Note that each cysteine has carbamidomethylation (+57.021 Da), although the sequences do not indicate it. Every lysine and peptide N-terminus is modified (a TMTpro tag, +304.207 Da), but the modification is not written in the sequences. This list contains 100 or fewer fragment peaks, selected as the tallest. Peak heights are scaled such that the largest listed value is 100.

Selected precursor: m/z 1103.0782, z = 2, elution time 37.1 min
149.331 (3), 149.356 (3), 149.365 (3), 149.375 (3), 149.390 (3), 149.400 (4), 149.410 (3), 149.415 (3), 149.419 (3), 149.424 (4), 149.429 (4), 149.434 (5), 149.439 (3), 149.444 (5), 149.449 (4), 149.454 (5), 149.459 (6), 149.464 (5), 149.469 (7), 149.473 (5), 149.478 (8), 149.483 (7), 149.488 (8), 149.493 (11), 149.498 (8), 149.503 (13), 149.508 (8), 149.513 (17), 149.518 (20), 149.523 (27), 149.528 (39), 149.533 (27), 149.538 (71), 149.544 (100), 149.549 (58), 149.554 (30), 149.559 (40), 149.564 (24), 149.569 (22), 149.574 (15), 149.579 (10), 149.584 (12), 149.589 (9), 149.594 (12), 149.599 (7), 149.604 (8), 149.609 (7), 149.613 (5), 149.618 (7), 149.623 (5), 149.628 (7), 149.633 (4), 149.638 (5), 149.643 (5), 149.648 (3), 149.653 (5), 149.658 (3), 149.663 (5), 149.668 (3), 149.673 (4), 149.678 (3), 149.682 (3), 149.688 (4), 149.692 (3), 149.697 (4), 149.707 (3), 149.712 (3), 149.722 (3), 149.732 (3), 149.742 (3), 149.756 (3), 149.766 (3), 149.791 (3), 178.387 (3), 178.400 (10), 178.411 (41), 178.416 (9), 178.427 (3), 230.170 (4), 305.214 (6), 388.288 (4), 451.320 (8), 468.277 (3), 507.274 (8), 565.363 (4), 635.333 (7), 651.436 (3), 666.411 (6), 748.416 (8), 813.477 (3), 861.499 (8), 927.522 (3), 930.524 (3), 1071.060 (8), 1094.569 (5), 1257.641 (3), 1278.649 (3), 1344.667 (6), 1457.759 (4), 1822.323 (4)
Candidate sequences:
1. SDQLLSSNENFTNK: 90%
Mods: only the fixed ones; Molecular formula: C82[13C]14H155N21[15N]4O33; Calculated monoisotopic mass: 2204.1570 Da; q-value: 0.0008; Precursor neutral mass: 2204.142 Da; Stretches of unproven order: S1-D2, S7-E9
Interpreted peaks: y(1)+ = 451.320 | y(2)+ = 565.363 | y(3)+ = 666.411 | y(4)+ = 813.477 | y(5)+ = 927.522 | y(8)+ = 1257.641 | y(9)+ = 1344.667 | y(10)+ = 1457.759 | b(2)+ = 507.274 | b(3)+ = 635.333 | b(4)+ = 748.416 | b(5)+ = 861.499 | b(9)+ = 1278.649 | b(6)-H2O+ = 930.524 | parent-NH3++ = 1094.569 | intact tag = 305.214

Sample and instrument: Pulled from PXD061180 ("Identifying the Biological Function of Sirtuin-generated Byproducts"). The specimen is from Homo sapiens. Experimental condition: strain: HCT116; material: cell lysate; extract: soluble fraction after 48-58 °C heat gradient; multiplexed treatments: water control, O-acetyl-ADP-ribose, ADP-ribose, nicotinamide, NAD, AMP (1 mM each). Digestion protease: trypsin. Instrument used: Orbitrap Fusion Lumos. Fragmentation used: HCD.